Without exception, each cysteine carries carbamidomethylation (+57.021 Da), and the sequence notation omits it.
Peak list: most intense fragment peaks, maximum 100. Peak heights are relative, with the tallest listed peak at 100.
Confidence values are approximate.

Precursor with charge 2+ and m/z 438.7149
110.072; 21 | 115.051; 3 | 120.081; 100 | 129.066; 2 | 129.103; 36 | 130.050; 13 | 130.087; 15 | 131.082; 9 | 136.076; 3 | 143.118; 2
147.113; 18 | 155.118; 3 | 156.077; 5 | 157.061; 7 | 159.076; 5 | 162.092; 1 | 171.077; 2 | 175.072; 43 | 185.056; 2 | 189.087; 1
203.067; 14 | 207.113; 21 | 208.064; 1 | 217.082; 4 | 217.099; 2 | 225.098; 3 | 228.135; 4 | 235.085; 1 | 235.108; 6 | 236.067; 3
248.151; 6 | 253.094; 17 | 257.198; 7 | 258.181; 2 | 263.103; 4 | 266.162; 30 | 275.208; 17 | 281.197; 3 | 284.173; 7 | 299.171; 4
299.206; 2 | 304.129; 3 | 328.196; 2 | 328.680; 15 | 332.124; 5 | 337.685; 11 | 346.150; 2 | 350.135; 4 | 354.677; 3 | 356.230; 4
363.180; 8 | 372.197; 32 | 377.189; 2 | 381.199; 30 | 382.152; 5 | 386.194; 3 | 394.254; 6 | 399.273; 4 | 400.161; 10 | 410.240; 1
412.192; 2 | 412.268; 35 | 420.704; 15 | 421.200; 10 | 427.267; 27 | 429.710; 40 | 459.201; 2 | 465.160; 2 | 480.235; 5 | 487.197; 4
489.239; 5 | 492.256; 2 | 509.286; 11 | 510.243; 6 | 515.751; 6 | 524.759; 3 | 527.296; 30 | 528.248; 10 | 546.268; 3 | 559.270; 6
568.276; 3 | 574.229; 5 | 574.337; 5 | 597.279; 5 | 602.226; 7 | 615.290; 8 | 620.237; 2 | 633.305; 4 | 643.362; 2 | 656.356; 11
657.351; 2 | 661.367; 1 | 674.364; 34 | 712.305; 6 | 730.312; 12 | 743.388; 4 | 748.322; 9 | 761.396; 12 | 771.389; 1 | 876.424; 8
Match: DSFDHKK - very strong
PTMs: none; Matched intensity: 72%; From protein: Parvalbumin alpha (PVALB, P20472); Residues: 23-29; Measured neutral mass: 875.415 Da
Ions assigned: 110.072: Imm-H, 120.081: Imm-F, 129.103: y1-H2O, 130.087: y1-NH3, 147.113: y1, 175.072: a2, 185.056: b2-H2O, 203.067: b2, 207.113: internal SF-CO, 217.099: internal SF-H2O, 225.098: internal DH-CO, 235.108: internal SF, 253.094: internal DH, 257.198: y2-H2O, 258.181: y2-NH3, 263.103: internal FD, 266.162: internal HK, 275.208: y2, 328.680: y5-H2O++, 332.124: b3-H2O, 337.685: y5++, 350.135: b3, 372.197: y6-H2O++, 381.199: y6++, 394.254: y3-H2O, 400.161: internal FDH, 412.268: y3, 429.710: precursor-H2O++, 465.160: b4, 487.197: internal SFDH, 509.286: y4-H2O, 527.296: y4, 574.229: a5, 602.226: b5, 656.356: y5-H2O, 674.364: y5, 712.305: b6-H2O, 730.312: b6, 743.388: y6-H2O, 761.396: y6, 876.424: precursor

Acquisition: Sample from Homo sapiens. The data were collected using HCD fragmentation.